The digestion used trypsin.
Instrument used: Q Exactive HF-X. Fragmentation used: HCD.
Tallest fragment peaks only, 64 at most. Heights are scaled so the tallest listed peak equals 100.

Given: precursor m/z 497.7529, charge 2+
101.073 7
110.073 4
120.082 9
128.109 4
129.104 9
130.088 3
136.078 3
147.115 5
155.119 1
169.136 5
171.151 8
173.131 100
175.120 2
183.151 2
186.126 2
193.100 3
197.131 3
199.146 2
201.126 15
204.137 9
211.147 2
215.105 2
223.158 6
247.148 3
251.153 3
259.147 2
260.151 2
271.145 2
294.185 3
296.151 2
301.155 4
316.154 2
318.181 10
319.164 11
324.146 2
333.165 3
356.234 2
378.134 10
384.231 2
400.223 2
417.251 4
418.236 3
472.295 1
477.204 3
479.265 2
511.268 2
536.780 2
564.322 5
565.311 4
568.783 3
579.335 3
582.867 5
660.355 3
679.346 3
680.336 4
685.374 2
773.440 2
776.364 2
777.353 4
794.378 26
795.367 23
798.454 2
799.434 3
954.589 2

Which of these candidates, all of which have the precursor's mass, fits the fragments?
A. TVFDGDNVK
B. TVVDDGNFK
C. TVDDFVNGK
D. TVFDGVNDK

Answer: C
Count the b and y ions that match: 3 for A, 4 for B, 9 for C and 3 for D.

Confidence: 0.99
Explained peaks: 120.082 imm F; 129.104 y1-18; 130.088 y1-17; 147.115 y1; 173.131 a2; 186.126 y2-18; 201.126 b2; 204.137 y2; 215.105 int VD; 247.148 int FV; 271.145 int VNG; 301.155 y3-17; 316.154 b3; 318.181 y3; 378.134 int DDF; 400.223 y4-17; 417.251 y4; 477.204 int VDDF; 564.322 y5; 679.346 y6; 776.364 y7-18; 777.353 y7-17; 794.378 y7